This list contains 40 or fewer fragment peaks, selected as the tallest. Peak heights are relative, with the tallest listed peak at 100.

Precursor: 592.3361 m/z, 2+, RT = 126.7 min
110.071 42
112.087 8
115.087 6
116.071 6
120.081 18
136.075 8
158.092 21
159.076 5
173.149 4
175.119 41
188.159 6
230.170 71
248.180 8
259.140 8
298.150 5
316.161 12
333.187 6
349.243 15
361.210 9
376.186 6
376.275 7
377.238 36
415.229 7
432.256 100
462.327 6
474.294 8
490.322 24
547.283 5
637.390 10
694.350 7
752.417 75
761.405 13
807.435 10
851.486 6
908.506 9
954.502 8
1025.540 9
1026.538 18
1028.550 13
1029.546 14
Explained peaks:
* 175.119 = y1
* 333.187 = y3
* 432.256 = y4
* 547.283 = y5
* 694.350 = y6
* 807.435 = y7
* 377.238 = b1
* 490.322 = b2
* 637.390 = b3
* 752.417 = b4
* 851.486 = b5
* 908.506 = b6
* 158.092 = y1-NH3
* 259.140 = y2-NH3
* 316.161 = y3-NH3
* 415.229 = y4-NH3
* 349.243 = a1
* 462.327 = a2
* 159.076 = int GT
* 376.186 = int IFD
* 112.087 = Imm-R-NH3
* 120.081 = Imm-F
* 230.170 = whole tag
Plausible peptides:
1) (+229.16)-FIFDVGTR: 99%
Modified residues: a TMT 6/10/11-plex tag on the N-terminus | Chemical formula: C53[13C]4H87N12[15N]O14 | Calculated mass: 1182.6600 Da | Precursor error: -2.0 ppm | Matched intensity: 73% | Cleavages seen: 7 of 7 | Taxon: Mus musculus | Measured neutral mass: 1182.658 Da

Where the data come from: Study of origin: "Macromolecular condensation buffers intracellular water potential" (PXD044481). Derived from Mus musculus. Conditions of this sample: material: primary lung fibroblasts; tmt channels: control, hypoosmotic, hyperosmotic, low temperature, high temperature (duplicates) mixed in one run. The digestion used trypsin. Instrument = Q Exactive; fragmentation = HCD.